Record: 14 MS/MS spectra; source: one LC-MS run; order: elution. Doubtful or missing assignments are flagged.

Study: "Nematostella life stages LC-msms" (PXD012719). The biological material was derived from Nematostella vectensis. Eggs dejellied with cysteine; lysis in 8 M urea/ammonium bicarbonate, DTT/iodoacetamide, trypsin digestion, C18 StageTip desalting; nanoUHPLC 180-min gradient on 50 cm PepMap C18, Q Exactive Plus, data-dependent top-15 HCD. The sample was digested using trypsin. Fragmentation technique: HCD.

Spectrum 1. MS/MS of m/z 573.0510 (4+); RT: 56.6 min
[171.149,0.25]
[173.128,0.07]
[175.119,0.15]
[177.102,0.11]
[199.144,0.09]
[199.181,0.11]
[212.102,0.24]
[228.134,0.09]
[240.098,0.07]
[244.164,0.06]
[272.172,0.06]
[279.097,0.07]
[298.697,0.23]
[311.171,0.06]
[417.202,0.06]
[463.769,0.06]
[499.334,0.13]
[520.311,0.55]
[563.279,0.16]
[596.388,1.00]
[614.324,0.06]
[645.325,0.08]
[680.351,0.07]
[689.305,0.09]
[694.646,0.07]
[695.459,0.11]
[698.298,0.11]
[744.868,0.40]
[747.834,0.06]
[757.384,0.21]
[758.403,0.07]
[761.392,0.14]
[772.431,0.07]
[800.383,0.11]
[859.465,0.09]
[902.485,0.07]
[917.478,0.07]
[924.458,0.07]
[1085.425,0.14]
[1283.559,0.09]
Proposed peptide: VVDQGFNHQEEPNVVPPVKR selected as M+1 - highly likely
Fragment ions:
* 175.119 = y1 +R
* 499.334 = y4 +PVK
* 596.388 = y5 +P
* 298.697 = y5^2+
* 695.459 = y6 +V
* 199.144 = b2 +VV
* 1283.559 = b11
* 747.834 = b13^2+ +PN
* 171.149 = a2
* 311.171 = int PNV

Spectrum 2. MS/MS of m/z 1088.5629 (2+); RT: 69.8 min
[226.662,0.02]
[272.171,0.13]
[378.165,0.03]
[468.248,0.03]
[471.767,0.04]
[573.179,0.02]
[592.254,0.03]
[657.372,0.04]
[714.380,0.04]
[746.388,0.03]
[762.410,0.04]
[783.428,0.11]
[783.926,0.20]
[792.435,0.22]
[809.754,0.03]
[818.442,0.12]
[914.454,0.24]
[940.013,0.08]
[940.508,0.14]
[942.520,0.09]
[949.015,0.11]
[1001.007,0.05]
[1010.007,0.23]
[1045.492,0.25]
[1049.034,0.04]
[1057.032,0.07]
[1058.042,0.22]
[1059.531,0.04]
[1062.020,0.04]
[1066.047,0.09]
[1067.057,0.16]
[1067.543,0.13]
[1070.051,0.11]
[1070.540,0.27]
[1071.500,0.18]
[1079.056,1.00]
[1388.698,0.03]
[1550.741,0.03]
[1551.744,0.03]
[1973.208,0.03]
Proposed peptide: YDVVDVQVISDRETQRPR selected as M+1 - highly likely
Fragment ions:
* 272.171 = y2 +PR
* 657.372 = y5 +TQR
* 942.520 = y7 +RE
* 792.435 = y13^2+
* 949.015 = y16^2+ +VVD
* 378.165 = b3 +YDV
* 592.254 = b5 +VD
* 1001.007 = b17^2+
* 783.428 = y13-H2O^2+
* 783.926 = y13-NH3^2+
* 940.013 = y16-H2O^2+
* 940.508 = y16-NH3^2+
* 1079.056 = parent-H2O^2+

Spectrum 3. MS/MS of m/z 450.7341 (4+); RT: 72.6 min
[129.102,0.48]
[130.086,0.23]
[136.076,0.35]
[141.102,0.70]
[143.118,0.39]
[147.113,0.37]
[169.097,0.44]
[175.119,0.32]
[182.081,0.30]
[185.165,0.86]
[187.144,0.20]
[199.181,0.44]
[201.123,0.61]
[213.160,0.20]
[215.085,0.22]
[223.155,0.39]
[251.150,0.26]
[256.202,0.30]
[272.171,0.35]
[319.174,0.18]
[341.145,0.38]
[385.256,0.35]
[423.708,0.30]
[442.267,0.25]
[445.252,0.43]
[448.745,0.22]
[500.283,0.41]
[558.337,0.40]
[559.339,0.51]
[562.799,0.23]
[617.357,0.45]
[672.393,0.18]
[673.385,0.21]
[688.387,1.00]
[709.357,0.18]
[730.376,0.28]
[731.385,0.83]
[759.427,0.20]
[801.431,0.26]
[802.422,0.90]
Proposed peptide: HIETLDHMLAHDIPR selected as M+2 - almost certain
Fragment ions:
* 175.119 = y1 +R
* 272.171 = y2 +P
* 385.256 = y3 +I
* 500.283 = y4 +D
* 319.174 = y5^2+ +H
* 251.150 = b2 +HI
* 709.357 = b6
* 423.708 = b7^2+ +H
* 223.155 = a2

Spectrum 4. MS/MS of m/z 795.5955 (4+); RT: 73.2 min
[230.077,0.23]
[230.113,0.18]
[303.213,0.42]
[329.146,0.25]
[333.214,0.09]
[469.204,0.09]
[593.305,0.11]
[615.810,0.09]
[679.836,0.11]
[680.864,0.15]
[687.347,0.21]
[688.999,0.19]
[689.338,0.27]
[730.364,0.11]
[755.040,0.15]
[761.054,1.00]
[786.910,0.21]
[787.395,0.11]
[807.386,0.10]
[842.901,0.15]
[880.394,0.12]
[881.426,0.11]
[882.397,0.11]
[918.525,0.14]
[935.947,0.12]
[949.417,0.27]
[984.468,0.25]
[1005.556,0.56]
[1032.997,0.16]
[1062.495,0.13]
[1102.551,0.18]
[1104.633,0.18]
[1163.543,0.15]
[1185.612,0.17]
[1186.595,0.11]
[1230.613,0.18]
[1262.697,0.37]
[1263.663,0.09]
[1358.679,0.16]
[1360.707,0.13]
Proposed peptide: SGGC(+57.02)AYQDC(+57.02)NPPWAANQDPYHGALEDKR selected as M+2 - highly likely
Fragment ions:
* 303.213 = y2 +KR
* 1185.612 = y10
* 593.305 = y10^2+
* 807.386 = y14^2+
* 842.901 = y15^2+ +A
* 935.947 = y16^2+ +W
* 984.468 = y17^2+ +P
* 1032.997 = y18^2+ +P
* 688.999 = y18^3+
* 689.338 = y18^3+ M+1

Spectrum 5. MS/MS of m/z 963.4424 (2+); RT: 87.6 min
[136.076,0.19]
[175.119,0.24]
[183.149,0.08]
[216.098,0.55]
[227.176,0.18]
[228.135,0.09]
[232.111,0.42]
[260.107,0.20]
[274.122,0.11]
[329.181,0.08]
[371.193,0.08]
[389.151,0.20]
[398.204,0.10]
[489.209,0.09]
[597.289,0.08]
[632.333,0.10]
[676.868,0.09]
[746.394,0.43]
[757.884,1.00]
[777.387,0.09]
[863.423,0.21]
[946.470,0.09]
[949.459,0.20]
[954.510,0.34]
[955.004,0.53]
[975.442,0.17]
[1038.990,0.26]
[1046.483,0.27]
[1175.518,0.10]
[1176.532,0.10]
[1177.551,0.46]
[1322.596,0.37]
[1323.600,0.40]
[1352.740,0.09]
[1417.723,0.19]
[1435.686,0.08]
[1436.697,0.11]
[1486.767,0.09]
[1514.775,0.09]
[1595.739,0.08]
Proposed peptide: TNIC(+57.02)IFEANNDNETLR selected as M+2 - highly likely
Fragment ions:
* 175.119 = y1 +R
* 632.333 = y5
* 975.442 = y8 +NND
* 1046.483 = y9 +A
* 1175.518 = y10 +E
* 1322.596 = y11 +F
* 1435.686 = y12 +I
* 1595.739 = y13 +C(+57.02)
* 216.098 = b2 +TN
* 329.181 = b3 +I
* 489.209 = b4 +C(+57.02)
* 949.459 = b8
* 1177.551 = b10 +NN
* 1323.600 = y11 M+1
* 1436.697 = y12 M+1

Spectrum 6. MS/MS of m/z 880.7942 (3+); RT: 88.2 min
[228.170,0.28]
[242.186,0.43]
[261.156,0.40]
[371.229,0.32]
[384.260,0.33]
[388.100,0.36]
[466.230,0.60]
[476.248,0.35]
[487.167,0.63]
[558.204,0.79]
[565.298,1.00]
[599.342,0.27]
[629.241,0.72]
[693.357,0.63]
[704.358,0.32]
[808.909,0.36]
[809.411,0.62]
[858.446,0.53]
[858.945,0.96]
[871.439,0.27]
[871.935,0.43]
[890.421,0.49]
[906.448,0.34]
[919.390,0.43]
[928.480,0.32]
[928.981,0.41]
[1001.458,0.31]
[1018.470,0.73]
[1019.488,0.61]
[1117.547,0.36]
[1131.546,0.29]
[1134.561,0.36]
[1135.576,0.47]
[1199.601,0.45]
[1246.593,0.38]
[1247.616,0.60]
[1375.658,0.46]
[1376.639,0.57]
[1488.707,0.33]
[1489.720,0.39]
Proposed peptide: LKEEGLNPVFHQLDITSQESINK selected as M+1 - highly likely
Fragment ions:
* 261.156 = y2 +NK
* 906.448 = y8
* 1134.561 = y10 +DI
* 928.480 = y16^2+
* 1199.601 = y21^2+
* 242.186 = b2 +LK
* 371.229 = b3 +E
* 1117.547 = y10-NH3
* 871.439 = y15-NH3^2+
* 858.945 = b15-NH3^2+
* 871.935 = y15-NH3^2+ M+1
* 928.981 = y16^2+ M+1

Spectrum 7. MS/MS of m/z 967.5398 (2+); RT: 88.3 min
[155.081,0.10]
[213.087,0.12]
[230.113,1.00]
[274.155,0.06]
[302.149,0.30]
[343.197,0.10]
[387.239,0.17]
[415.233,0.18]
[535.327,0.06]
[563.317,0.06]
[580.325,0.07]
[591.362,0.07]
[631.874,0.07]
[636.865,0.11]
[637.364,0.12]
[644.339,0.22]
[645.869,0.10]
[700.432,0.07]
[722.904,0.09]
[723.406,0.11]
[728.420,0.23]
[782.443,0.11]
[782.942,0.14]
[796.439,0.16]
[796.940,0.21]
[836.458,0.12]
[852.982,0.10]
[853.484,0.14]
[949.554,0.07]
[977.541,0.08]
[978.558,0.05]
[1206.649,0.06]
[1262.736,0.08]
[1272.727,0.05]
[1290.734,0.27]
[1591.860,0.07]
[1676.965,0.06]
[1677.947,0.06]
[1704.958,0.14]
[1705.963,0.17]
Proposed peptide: VILHQHPPGPTIPGFLPN - highly likely
Fragment ions:
* 230.113 = y2 +PN
* 343.197 = y3 +L
* 644.339 = y6 +PGF
* 1206.649 = y12
* 591.362 = b5
* 728.420 = b6 +H
* 1290.734 = b12
* 645.869 = b12^2+
* 722.904 = b14^2+ +PG
* 1591.860 = b15 +F
* 796.439 = b15^2+
* 1704.958 = b16 +L
* 852.982 = b16^2+
* 213.087 = y2-NH3
* 580.325 = b11-H2O^2+
* 1272.727 = b12-H2O
* 636.865 = b12-H2O^2+
* 1262.736 = a12
* 1676.965 = a16
* 155.081 = int PG
* 302.149 = int PGF
* 415.233 = int IPGF
* 563.317 = int PPGPTI
* 637.364 = b12-H2O^2+ M+1
* 723.406 = b14^2+ M+1
* 796.940 = b15^2+ M+1
* 853.484 = b16^2+ M+1
* 1705.963 = b16 M+1

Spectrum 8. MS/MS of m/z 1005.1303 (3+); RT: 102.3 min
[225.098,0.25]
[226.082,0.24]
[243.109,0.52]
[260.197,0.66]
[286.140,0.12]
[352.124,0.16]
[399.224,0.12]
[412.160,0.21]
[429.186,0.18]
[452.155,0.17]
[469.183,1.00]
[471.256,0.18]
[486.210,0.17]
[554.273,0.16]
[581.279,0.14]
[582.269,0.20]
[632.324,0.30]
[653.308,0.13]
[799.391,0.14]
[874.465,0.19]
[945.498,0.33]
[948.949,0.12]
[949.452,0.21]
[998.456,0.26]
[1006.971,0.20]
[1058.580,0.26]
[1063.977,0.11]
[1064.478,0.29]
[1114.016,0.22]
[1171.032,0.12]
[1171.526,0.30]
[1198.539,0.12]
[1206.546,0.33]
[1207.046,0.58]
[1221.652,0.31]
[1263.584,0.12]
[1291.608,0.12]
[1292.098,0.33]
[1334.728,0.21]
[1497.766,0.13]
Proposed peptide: QNWGIADVDDC(+57.02)C(+57.02)NGALYLANKGEADIK selected as M+3 - highly likely; else QNWGIADVDDC(+57.02)C(+57.02)N(+0.98)GALYLANKGEADIK selected as M+2 - less likely
Fragment ions (first sequence):
* 260.197 = y2 +IK
* 632.324 = y6
* 874.465 = y8 +NK
* 945.498 = y9 +A
* 1058.580 = y10 +L
* 1221.652 = y11 +Y
* 1334.728 = y12 +L
* 948.949 = y17^2+
* 1063.977 = y19^2+ +DD
* 1171.032 = y21^2+ +DV
* 1206.546 = y22^2+ +A
* 1291.608 = y24^2+ +GI
* 243.109 = b2 +QN
* 429.186 = b3 +W
* 486.210 = b4 +G
* 225.098 = b2-H2O
* 226.082 = b2-NH3
* 412.160 = b3-NH3
* 469.183 = b4-NH3
* 581.279 = b5-H2O
* 582.269 = b5-NH3
* 653.308 = b6-NH3
* 998.456 = parent-NH3^3+
* 286.140 = int ADV
* 399.224 = int IADV
* 949.452 = y17^2+ M+1
* 1064.478 = y19^2+ M+1
* 1171.526 = y21^2+ M+1
* 1207.046 = y22^2+ M+1
* 1292.098 = y24^2+ M+1

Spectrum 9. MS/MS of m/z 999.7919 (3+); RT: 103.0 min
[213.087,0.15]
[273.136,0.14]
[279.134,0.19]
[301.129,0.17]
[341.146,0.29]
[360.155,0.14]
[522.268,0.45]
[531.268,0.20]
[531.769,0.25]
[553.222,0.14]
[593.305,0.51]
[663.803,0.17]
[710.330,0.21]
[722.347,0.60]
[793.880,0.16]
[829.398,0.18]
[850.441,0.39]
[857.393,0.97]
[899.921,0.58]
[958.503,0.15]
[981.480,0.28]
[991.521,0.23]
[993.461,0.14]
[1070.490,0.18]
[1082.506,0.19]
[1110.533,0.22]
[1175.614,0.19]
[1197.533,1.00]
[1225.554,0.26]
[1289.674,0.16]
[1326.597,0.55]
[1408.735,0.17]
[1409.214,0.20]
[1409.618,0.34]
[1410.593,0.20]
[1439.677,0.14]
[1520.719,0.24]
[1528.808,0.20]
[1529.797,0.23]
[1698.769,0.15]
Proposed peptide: FRENYFPQDPDFITDEMKEAPSYR selected as M+2 - almost certain
Fragment ions:
* 522.268 = y4
* 593.305 = y5 +A
* 722.347 = y6 +E
* 850.441 = y7 +K
* 981.480 = y8 +M
* 1110.533 = y9 +E
* 1225.554 = y10 +D
* 1326.597 = y11 +T
* 663.803 = y11^2+
* 1439.677 = y12 +I
* 793.880 = y13^2+ +F
* 899.921 = y15^2+ +PD
* 710.330 = b5
* 857.393 = b6 +F
* 1082.506 = b8 +PQ
* 1197.533 = b9 +D
* 1409.618 = b11 +PD
* 829.398 = a6
* 213.087 = int DP
* 341.146 = int PQD
* 360.155 = int PDF
* 553.222 = int PQDPD

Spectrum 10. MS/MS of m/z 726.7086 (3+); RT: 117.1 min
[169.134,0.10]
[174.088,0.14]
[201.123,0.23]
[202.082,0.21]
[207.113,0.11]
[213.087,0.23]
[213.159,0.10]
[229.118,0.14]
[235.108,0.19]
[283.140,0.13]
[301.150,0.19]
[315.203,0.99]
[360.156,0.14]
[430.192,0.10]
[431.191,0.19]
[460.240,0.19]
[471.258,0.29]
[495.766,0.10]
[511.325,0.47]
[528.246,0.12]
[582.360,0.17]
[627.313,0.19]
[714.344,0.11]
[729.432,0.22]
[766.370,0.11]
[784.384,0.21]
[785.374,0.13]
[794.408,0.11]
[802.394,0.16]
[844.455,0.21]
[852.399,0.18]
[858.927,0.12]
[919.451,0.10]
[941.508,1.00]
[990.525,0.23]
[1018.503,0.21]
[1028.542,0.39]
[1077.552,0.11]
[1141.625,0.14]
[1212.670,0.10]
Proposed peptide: NSVESLTAYALSPDFAPVPAK selected as M+1 - almost certain
Fragment ions:
* 315.203 = y3 +PAK
* 511.325 = y5 +PV
* 582.360 = y6 +A
* 729.432 = y7 +F
* 844.455 = y8 +D
* 941.508 = y9 +P
* 471.258 = y9^2+
* 1028.542 = y10 +S
* 1141.625 = y11 +L
* 1212.670 = y12 +A
* 202.082 = b2 +NS
* 301.150 = b3 +V
* 430.192 = b4 +E
* 802.394 = b8
* 201.123 = y2-NH3
* 283.140 = b3-H2O
* 784.384 = b8-H2O
* 785.374 = b8-NH3
* 174.088 = a2
* 207.113 = int AY-CO
* 213.087 = int PD
* 229.118 = int VE
* 235.108 = int AY
* 360.156 = int PDF
* 431.191 = int PDFA
* 528.246 = int PDFAP
* 627.313 = int PDFAPV

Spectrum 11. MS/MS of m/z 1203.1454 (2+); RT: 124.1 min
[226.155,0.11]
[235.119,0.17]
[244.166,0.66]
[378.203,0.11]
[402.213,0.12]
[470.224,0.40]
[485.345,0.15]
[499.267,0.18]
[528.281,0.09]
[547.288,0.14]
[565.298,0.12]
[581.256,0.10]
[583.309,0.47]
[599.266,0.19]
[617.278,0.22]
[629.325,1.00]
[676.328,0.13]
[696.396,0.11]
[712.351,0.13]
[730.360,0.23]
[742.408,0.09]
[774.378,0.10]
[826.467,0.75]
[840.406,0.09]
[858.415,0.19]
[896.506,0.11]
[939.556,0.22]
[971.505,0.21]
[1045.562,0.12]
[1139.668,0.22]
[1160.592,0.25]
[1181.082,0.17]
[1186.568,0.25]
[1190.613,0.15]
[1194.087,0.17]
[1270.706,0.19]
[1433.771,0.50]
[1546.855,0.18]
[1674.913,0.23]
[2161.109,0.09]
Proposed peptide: GLTSEEIQIYMSLLPEDKIPK selected as M+1 - almost certain
Fragment ions:
* 244.166 = y2 +PK
* 485.345 = y4 +KI
* 826.467 = y7 +PED
* 939.556 = y8 +L
* 1139.668 = y10 +SL
* 1270.706 = y11 +M
* 1433.771 = y12 +Y
* 1546.855 = y13 +I
* 1674.913 = y14 +Q
* 617.278 = b6
* 730.360 = b7 +I
* 858.415 = b8 +Q
* 971.505 = b9 +I
* 2161.109 = b19
* 226.155 = y2-H2O
* 470.224 = b5-H2O
* 599.266 = b6-H2O
* 712.351 = b7-H2O
* 840.406 = b8-H2O
* 583.309 = int PEDKI

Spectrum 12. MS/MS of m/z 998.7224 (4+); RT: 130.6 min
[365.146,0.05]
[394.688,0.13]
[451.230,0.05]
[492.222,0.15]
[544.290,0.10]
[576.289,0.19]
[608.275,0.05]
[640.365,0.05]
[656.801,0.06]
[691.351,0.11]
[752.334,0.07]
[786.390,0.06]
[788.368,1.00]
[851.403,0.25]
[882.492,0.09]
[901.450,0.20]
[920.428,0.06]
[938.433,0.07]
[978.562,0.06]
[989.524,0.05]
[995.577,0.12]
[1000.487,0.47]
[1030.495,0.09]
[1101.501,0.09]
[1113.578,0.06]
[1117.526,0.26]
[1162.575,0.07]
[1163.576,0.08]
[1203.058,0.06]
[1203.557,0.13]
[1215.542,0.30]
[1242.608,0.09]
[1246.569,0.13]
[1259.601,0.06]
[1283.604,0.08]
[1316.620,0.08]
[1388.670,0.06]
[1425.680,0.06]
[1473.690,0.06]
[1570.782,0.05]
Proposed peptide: HEPQPYVSYNPIC(+57.02)SNDFDKLLNLESELPDNWTR selected as M+1 - almost certain
Fragment ions:
* 576.289 = y4
* 788.368 = y6 +PD
* 394.688 = y6^2+
* 901.450 = y7 +L
* 451.230 = y7^2+
* 1030.495 = y8 +E
* 1117.526 = y9 +S
* 1246.569 = y10 +E
* 1473.690 = y12 +NL
* 1283.604 = y21^2+
* 1388.670 = y23^2+ +PI
* 492.222 = b4
* 752.334 = b6 +PY
* 851.403 = b7 +V
* 938.433 = b8 +S
* 1101.501 = b9 +Y
* 1215.542 = b10 +N
* 608.275 = b10^2+
* 656.801 = b11^2+ +P
* 1425.680 = b12 +I
* 1203.058 = b20^2+
* 1316.620 = b22^2+ +LN
* 920.428 = b8-H2O
* 365.146 = int SYN
* 1203.557 = b20^2+ M+1

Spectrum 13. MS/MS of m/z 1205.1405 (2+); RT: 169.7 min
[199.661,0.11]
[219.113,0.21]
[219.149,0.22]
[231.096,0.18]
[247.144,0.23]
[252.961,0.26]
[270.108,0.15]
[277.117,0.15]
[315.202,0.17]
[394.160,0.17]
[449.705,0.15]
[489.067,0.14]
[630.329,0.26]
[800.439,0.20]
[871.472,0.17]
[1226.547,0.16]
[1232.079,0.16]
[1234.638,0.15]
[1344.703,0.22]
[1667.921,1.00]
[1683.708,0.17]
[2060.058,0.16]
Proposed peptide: FVTEYTPIIMSLLLEEVDPAK selected as M+1 - about even
Fragment ions:
* 315.202 = y3 +PAK
* 1344.703 = y12
* 1667.921 = y15 +PII
* 247.144 = b2 +FV
* 219.149 = a2
* 394.160 = int TEY

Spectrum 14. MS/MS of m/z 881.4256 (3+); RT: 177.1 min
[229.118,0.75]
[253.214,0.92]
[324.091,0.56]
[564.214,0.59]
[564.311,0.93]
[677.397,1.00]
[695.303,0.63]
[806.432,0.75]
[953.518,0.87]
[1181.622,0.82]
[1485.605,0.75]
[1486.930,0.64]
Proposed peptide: VEGDGSISVSGEANSADLFEIFLER selected as M+1 - highly likely
Fragment ions:
* 564.311 = y4
* 677.397 = y5 +I
* 806.432 = y6 +E
* 953.518 = y7 +F
* 1181.622 = y9 +DL
* 229.118 = b2 +VE